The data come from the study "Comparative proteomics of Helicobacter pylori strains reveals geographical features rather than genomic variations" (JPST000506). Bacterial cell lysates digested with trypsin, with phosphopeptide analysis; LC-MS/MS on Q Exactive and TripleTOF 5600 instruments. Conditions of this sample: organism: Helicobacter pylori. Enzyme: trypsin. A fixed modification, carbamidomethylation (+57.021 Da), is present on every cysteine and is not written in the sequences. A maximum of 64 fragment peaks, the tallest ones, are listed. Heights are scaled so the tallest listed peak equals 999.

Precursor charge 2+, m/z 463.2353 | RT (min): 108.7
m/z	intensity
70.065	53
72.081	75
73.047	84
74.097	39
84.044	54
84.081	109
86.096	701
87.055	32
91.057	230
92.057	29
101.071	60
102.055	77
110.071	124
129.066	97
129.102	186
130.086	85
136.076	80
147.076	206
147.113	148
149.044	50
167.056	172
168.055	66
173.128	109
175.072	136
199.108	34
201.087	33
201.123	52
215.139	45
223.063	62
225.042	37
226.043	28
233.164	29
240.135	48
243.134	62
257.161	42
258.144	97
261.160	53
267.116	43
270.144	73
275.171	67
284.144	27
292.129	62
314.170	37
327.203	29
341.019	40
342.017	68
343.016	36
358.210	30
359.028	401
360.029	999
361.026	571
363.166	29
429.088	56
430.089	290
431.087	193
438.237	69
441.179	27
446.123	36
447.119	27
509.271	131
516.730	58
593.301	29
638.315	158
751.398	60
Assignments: y1 +K at 147.113 | y2 +Q at 275.171 | y3 +Y at 438.237 | y4 +A at 509.271 | y5 +E at 638.315 | y6 +L at 751.398 | b2 +SS at 175.072 | y1-H2O at 129.102 | y1-NH3 at 130.086 | y2-H2O at 257.161 | y2-NH3 at 258.144 | b3-H2O at 270.144 | a2 at 147.076 | internal LEA at 314.170 | internal AYQ at 363.166 | immonium E-H2O at 84.044 | immonium K-NH3 at 84.081 | immonium L/I at 86.096 | immonium Q at 101.071 | immonium E at 102.055 | immonium Y at 136.076
Best hit: SSLEAYQK
Probability: 50%
Not ruled out: SSIEAYQK (confidence 50%)
The I/L forms fit the peaks equally well.
Measured neutral mass: 924.456 Da